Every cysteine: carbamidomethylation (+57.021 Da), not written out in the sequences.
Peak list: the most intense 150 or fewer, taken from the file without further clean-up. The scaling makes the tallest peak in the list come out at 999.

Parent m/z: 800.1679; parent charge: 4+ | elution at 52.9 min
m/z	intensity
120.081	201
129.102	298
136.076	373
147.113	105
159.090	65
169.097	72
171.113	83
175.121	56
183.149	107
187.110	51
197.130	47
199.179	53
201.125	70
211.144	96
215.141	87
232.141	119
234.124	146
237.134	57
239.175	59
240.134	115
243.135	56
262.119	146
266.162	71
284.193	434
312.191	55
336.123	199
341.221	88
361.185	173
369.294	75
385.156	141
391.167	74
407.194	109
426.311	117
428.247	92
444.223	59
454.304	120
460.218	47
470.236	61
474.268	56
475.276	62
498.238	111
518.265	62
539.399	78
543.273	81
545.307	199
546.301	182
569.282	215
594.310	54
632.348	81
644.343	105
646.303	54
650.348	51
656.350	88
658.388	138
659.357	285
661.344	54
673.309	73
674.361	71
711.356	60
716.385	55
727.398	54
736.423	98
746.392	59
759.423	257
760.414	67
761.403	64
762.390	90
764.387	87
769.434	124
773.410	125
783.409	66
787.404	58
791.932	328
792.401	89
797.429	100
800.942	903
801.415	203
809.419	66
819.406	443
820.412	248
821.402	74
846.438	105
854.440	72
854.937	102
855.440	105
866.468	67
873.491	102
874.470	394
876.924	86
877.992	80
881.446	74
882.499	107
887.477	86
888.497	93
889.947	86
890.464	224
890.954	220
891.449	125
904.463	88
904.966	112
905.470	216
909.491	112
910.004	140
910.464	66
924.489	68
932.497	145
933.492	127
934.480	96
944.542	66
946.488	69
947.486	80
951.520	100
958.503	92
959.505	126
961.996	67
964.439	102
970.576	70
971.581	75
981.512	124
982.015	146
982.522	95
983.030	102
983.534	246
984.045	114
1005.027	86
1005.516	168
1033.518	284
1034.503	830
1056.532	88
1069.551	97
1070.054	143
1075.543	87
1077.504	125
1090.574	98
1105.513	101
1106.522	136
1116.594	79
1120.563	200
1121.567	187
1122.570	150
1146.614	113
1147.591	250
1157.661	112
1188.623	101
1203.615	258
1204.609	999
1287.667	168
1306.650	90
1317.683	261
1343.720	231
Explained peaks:
147.113  y1 +K
546.301  y4 +YVH
762.390  y6 +TD
819.406  y7 +G
932.497  y8 +L
1033.518  y9 +T
1120.563  y10 +S
1306.650  y12 +SV
934.480  y17++
947.486  y25+++
211.144  b2 +IP
1105.513  b9
854.440  b14++
889.947  b15++ +A
946.488  b16++ +I
129.102  y1-H2O
266.162  y2-H2O
764.387  b13-NH3++
881.446  b15-NH3++
981.512  b17-NH3++
1317.683  b24-H2O++
183.149  a2
312.191  internal PLT
646.303  internal PFCLQ
120.081  immonium F
136.076  immonium Y
820.412  y7 isotope
854.937  b14++ isotope
855.440  b14++ 2nd isotope
933.492  y8 isotope
982.015  b17-NH3++ isotope
982.522  b17-NH3++ 2nd isotope
983.030  b17-NH3++ 3rd isotope
1106.522  b9 isotope
1121.567  y10 isotope
1122.570  y10 2nd isotope
Possible identities:
1. IPFCLQSCVKPLTYAISVSTLGTDYVHK, 99%
Chemical formula: C145H229N35O42S2; Calculated monoisotopic mass: 3196.6301 Da; Mass error: +3.9 ppm; Backbone bonds with an ion: 14 of 27; From protein: Glutaminase liver isoform, mitochondrial (Gls2, Q571F8); Organism: Mus musculus

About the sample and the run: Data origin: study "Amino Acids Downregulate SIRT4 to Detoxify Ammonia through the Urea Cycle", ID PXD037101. The sample originates from Mus musculus. Recorded for this sample: material: liver; extract: carbamyl-lysine peptide immunoenrichment. Proteins were proteolysed with trypsin. The instrument was Orbitrap Fusion Lumos, and the fragmentation method was HCD.